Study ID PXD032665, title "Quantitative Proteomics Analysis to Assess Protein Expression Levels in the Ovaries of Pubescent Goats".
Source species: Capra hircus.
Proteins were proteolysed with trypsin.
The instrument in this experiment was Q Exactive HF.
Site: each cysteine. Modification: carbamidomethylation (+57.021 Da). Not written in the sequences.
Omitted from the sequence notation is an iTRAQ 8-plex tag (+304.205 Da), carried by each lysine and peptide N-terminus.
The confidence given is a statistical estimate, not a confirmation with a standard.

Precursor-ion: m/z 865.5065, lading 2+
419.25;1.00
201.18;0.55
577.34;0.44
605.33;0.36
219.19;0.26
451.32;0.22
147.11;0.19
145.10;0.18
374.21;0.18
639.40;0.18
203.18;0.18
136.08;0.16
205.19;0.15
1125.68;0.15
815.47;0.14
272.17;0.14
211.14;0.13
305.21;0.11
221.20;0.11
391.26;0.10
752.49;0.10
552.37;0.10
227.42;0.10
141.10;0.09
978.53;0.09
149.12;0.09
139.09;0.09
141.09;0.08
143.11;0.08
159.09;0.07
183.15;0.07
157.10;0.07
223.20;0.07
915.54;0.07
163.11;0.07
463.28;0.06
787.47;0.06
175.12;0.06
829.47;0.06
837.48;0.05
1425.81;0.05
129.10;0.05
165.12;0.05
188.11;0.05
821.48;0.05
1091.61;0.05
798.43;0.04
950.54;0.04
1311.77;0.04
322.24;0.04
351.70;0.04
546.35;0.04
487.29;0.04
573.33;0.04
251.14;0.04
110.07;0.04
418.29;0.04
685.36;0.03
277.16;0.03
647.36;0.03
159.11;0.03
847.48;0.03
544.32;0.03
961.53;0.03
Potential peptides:
* NWPLYLSTK, 99%
Modifications: only the fixed ones
Elemental formula: C68[13C]14H128N18[15N]2O20
Calculated mass: 1729.0024 Da
Order not fixed by the main ion series: P3-L4
Ion assignments: imm Y 136.08, imm W 159.09, internal-PL-CO 183.15, internal-PL 211.14, internal-LY 277.16, intact tag 305.21, internal-PLY 374.21, a1 391.26, b1 419.25, y1 451.32, internal-PLYL 487.29, y2 552.37, a2 577.34, b2 605.33, y3 639.40, b3-NH3 685.36, y4 752.49, a4 787.47, b4-NH3 798.43, b4 815.47, y5 915.54, a5 950.54, b5 978.53, b6 1091.61, y7 1125.68, y8 1311.77